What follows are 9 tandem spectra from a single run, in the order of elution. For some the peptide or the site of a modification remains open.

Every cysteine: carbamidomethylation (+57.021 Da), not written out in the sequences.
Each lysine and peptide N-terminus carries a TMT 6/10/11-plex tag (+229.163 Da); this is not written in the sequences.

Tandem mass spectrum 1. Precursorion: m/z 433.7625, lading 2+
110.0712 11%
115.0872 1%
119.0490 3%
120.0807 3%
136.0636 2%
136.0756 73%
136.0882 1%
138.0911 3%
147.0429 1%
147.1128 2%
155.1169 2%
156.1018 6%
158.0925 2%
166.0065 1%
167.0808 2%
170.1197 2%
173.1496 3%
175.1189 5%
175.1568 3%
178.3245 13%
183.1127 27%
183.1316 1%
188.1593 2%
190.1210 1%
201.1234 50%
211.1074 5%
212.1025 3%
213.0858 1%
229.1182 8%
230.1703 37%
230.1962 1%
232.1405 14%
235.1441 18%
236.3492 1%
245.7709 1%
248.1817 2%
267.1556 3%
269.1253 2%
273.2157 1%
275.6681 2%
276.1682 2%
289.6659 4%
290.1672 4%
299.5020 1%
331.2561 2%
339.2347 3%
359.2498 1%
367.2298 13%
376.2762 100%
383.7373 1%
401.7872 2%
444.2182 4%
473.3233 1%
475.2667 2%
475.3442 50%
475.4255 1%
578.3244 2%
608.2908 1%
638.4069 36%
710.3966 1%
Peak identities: none made
Sequence: unidentified

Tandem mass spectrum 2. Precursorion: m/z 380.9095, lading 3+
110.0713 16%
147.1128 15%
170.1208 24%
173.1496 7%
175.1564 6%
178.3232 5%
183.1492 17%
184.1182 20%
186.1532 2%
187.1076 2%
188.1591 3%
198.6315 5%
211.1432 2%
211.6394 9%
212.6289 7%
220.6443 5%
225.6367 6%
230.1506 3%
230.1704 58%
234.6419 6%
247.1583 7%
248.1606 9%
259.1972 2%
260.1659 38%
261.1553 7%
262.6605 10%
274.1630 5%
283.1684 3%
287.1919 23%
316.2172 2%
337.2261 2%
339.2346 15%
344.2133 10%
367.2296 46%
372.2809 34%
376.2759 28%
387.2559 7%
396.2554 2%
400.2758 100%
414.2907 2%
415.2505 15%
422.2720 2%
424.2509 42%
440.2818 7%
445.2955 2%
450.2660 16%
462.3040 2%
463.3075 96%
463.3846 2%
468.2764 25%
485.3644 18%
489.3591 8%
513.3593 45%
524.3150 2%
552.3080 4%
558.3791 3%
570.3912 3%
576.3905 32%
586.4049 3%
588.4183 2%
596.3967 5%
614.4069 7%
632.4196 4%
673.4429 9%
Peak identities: none made
Sequence: unassigned

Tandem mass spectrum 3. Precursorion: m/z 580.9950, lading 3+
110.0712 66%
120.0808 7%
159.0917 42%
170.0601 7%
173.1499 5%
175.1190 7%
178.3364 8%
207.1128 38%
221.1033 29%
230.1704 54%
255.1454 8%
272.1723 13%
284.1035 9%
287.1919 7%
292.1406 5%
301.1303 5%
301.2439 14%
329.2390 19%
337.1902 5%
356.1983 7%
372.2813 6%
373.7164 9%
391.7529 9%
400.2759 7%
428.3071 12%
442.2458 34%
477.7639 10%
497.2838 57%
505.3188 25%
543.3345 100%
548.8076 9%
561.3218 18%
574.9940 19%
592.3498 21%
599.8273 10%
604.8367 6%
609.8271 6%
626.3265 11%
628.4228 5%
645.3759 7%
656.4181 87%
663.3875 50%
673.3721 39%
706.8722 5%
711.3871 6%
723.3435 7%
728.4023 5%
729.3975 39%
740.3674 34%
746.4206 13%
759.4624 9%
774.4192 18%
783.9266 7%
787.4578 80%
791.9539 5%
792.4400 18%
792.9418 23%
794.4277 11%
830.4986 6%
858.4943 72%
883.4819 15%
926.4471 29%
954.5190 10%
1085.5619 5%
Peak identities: none made
Sequence: unassigned

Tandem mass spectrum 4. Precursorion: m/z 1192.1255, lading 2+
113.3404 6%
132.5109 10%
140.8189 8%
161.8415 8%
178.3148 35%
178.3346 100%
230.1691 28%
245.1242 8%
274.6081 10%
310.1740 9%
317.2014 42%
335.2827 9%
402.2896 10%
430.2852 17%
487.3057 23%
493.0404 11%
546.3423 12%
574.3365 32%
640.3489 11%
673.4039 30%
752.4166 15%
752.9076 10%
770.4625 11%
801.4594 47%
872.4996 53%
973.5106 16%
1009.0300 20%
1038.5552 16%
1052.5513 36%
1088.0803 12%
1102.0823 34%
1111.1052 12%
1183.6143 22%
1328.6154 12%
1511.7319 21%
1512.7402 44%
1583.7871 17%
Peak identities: tag ion 230.1691; y4 487.3057; y7 872.4996; precursor-NH3²⁺ 1183.6143; b10 1511.7319
Sequence: NLEHRLNEM[Oxidation]ERTQAQLR - 60%

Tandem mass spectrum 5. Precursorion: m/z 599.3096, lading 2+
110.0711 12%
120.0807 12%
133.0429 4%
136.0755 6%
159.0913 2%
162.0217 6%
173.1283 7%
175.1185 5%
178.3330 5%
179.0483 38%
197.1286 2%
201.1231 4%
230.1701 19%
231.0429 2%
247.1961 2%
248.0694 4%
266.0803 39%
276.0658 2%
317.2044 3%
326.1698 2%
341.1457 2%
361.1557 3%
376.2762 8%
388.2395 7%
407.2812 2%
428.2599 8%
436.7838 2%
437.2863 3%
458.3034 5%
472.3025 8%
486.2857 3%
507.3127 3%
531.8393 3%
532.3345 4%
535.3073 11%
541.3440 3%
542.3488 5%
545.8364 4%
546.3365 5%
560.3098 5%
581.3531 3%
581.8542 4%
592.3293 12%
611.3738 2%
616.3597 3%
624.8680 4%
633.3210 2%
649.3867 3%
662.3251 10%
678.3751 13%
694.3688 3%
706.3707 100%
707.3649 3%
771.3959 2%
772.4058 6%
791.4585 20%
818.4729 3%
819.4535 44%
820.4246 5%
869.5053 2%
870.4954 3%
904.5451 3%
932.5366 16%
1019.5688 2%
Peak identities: none made
Sequence: not identified

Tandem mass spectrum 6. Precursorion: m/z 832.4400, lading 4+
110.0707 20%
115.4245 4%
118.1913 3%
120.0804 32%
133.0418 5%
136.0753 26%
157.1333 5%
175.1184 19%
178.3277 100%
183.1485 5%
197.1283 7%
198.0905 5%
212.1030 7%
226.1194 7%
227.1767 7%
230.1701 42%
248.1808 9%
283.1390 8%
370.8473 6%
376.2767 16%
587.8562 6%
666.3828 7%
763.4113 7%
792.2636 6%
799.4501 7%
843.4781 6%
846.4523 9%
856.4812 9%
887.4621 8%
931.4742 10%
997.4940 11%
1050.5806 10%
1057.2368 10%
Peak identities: none made
Sequence: no confident match

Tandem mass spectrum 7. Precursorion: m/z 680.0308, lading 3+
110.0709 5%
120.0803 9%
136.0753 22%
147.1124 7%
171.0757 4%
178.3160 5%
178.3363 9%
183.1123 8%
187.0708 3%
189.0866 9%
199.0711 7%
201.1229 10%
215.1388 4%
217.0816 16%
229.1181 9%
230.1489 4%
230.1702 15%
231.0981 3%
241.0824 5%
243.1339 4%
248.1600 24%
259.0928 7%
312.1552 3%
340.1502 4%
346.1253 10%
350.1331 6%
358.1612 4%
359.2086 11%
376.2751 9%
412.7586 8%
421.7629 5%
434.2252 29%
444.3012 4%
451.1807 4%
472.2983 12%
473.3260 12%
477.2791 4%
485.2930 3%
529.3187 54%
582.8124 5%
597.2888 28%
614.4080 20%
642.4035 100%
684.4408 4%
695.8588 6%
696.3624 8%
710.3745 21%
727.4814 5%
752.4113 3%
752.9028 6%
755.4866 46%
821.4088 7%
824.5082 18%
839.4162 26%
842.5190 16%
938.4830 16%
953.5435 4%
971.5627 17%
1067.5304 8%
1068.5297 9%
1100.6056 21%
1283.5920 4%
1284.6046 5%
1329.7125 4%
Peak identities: none made
Sequence: no confident match

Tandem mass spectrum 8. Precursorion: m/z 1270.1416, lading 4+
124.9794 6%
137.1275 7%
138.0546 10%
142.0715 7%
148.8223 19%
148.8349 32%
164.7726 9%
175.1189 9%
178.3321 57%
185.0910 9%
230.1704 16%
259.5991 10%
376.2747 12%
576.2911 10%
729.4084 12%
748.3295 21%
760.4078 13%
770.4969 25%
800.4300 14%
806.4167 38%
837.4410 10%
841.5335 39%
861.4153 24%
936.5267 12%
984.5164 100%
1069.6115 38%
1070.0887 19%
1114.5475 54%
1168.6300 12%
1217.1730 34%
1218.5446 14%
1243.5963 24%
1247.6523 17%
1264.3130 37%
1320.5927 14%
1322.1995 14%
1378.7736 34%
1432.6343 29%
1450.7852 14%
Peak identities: none made
Sequence: unknown

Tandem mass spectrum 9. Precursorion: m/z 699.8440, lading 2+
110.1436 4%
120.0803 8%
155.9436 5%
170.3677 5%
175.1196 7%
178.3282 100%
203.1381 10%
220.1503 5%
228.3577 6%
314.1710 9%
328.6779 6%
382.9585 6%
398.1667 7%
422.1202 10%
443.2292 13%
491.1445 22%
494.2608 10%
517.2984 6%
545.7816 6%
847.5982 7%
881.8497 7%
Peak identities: none made
Sequence: unassigned

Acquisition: The sample material stems from Homo sapiens. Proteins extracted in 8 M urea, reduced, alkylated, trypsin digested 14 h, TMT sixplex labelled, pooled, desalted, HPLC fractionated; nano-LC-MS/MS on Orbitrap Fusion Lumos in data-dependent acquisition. Experimental condition: material: cultured cells. Digestion: trypsin. MS2 spectra: HCD, acquired on Orbitrap Fusion Lumos.